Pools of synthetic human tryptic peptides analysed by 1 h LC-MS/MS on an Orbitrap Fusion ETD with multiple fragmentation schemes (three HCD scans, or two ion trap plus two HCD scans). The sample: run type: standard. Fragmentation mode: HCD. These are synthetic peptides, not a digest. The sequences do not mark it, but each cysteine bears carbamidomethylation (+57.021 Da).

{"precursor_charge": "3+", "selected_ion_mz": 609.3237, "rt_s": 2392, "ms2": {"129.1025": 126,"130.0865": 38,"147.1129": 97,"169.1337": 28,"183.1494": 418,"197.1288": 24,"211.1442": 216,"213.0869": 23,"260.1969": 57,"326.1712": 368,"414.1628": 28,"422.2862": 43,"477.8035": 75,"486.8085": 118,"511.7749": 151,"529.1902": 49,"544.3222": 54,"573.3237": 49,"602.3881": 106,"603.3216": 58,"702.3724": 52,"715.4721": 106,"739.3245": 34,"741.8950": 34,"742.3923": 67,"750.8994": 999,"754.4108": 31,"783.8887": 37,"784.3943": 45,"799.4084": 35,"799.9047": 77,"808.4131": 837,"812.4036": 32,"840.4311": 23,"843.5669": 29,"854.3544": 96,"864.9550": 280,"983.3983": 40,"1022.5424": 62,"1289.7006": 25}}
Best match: PLDPNSDDEKITQLLK
Match confidence: very high, 99%
Elemental formula: C79H132N20O29 | Matched intensity: 93% | Neutral mass: 1824.949 Da | Order taken from the database: S6-D7, T12-L14
Identified fragments:
750.8994	y13(2+)
808.4131	y14(2+)
183.1494	a2
326.1712	b3
864.9550	y15(2+)
211.1442	b2
129.1025	y1-18
486.8085	y8(2+)
602.3881	y5
715.4721	y6
147.1129	y1
854.3544	b8
799.9047	y14-17(2+)
477.8035	y8-18(2+)
742.3923	y13-17(2+)
603.3216	precursor-18(3+)
260.1969	y2
544.3222	y9(2+)
702.3724	y12(2+)
529.1902	PNSDD internal
784.3943	b14(2+) iso1
422.2862	y7(2+)
983.3983	b9
130.0865	y1-17
783.8887	b14(2+)
799.4084	y14-18(2+)
739.3245	b7
741.8950	y13-18(2+)
843.5669	y7
414.1628	DPNS internal
1289.7006	y11
213.0869	DP internal
840.4311	b15(2+)